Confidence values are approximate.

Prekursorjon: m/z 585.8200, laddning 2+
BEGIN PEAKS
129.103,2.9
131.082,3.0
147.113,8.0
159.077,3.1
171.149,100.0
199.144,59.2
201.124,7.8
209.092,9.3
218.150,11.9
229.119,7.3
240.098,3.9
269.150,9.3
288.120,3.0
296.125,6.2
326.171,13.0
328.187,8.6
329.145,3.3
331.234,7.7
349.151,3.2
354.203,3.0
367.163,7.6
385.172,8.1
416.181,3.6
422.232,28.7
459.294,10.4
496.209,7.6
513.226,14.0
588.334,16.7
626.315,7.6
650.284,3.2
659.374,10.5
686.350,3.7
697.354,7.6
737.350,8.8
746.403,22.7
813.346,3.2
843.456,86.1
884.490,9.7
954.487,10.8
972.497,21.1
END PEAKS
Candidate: VVEPSAEQIAK (confidence 0.99)
PTMs: none
Theoretical neutral mass: 1169.6292 Da
Matched intensity: 82%
Protein: Histamine N-methyltransferase (HNMT, P50135)
Location: 87-97
Stretches of unproven order: none
Fragment matches: y1-H2O = 129.103, int. SA-CO = 131.082, y1 = 147.113, int. SA = 159.077, a2 = 171.149, b2 = 199.144, y2-NH3 = 201.124, y2 = 218.150, int. VE = 229.119, int. SAE = 288.120, int. VEP = 326.171, b3 = 328.187, int. AEQ = 329.145, y3 = 331.234, int. EPSA = 385.172, int. SAEQ = 416.181, y8^2 = 422.232, y4 = 459.294, y5 = 588.334, int. PSAEQI = 626.315, y6 = 659.374, y7 = 746.403, y8 = 843.456, y9-H2O = 954.487, y9 = 972.497

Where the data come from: The sample under study is from Homo sapiens. Fragmentation was carried out by HCD.